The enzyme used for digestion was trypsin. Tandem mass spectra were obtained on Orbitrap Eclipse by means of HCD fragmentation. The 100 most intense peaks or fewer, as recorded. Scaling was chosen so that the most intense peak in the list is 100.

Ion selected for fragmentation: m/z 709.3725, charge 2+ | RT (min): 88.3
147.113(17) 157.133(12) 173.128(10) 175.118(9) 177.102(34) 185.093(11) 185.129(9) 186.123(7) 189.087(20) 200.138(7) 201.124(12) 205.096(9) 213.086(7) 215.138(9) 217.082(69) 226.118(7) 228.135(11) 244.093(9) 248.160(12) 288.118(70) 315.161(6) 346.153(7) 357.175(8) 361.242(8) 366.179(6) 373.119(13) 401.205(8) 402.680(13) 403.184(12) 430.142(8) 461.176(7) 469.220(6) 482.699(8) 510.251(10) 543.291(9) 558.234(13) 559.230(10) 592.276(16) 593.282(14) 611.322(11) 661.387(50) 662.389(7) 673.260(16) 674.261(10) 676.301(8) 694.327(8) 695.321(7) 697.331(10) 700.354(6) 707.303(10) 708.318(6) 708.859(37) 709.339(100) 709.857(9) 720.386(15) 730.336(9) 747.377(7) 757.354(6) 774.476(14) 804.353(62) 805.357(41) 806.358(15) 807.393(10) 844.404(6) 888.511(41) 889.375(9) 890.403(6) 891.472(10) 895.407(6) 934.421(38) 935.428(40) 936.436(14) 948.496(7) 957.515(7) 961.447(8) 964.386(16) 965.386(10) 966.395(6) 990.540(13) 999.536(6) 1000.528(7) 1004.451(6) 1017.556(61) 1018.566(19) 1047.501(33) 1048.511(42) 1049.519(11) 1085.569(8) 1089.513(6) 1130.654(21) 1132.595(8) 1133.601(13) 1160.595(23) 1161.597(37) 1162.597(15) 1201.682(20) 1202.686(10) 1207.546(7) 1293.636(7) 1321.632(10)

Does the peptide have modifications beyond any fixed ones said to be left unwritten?
Modifications to report: none.

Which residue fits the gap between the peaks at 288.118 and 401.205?
That is a gap of 113.087, so it matches leucine or isoleucine (L/I) (residue mass 113.084).

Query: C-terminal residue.
Lysine, written K.

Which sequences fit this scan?
SEALENITQALTK [90%]

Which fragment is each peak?
147.113	y1
189.087	a2
217.082	b2
248.160	y2
288.118	b3
357.175	internal LEN
361.242	y3
401.205	b4
661.387	y6
662.389	y6 13C
774.476	y7
888.511	y8
999.536	y9-18
1000.528	y9-17
1017.556	y9
1018.566	y9 13C
1130.654	y10
1201.682	y11
1202.686	y11 13C
Likely interfering peptide: GFLTERDDILC[Carbamidomethyl]PDC[Carbamidomethyl]GKDI/3 at m/z 708.66, with b2 205.096, y5 592.276, y6 707.303, y7 804.353, b8 934.421, y8 964.386, b10 1160.595